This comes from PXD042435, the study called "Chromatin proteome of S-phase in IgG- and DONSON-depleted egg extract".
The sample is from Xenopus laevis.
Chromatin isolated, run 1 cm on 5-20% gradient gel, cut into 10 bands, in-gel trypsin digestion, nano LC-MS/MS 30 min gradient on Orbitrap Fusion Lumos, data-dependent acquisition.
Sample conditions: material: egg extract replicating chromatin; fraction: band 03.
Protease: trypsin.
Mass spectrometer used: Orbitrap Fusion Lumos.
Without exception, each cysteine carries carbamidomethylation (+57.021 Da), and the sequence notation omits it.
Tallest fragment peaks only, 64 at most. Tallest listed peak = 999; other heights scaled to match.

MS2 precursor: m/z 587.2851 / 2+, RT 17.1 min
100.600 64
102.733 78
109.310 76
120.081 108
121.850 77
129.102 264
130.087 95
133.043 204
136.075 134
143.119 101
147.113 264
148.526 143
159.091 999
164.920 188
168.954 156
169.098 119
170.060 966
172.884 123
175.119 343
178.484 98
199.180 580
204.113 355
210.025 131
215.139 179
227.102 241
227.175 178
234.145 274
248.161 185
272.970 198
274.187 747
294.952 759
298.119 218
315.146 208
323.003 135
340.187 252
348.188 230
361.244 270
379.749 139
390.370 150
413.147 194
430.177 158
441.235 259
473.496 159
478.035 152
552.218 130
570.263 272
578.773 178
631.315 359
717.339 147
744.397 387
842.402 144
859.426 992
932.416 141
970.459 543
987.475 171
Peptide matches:
1) WQDIQNDVR (almost certain, 99%)
Mods: none
Calculated mass: 1172.5574 Da
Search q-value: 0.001
Precursor neutral mass: 1172.556 Da
Assignments:
159.091 W immonium
859.426 y(7)
274.187 y(2)
970.459 y(8)-NH3
744.397 y(6)
631.315 y(5)
175.119 y(1)
298.119 b(2)-NH3
315.146 b(2)
413.147 b(3)-NH3
578.773 precursor-NH3++
987.475 y(8)
430.177 b(3)
842.402 y(7)-NH3